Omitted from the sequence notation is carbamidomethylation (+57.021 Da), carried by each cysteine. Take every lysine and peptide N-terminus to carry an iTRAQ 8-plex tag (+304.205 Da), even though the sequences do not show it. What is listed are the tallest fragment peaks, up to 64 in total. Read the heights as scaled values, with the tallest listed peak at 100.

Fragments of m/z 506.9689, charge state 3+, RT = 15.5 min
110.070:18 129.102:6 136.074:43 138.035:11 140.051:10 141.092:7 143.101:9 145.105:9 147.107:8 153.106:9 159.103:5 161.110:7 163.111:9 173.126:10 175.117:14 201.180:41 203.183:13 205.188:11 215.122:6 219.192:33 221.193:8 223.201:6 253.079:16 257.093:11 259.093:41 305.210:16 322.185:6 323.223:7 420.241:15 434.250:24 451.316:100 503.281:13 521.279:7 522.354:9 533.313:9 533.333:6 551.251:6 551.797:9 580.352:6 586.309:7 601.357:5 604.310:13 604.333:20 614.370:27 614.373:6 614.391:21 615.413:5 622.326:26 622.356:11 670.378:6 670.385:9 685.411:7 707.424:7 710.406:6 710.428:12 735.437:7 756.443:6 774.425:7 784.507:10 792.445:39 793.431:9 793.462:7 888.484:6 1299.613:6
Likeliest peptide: ESTIGIYK [99%]
Mods: only the fixed ones | Chemical formula: C55[13C]14H115N15[15N]2O20 | Monoisotopic mass: 1517.8915 Da | Intensity explained: 29% | Measured neutral mass: 1517.885 Da
Fragment assignments: y1 at 451.316 | Y immonium at 136.074 | b3 at 622.326 | b1 at 434.250 | tag ion at 305.210 | b3-18 at 604.310 | y3-17 at 710.428 | b5-18 at 774.425 | b2 at 521.279 | y2 at 614.373

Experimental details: Sample from Arachis hypogaea. The sample: run type: fraction series; material: shell; extract: high-pH reversed-phase peptide fraction; itraq channels: mixed treatment conditions. Digest: trypsin. The experiment used TripleTOF 5600 as its mass spectrometer.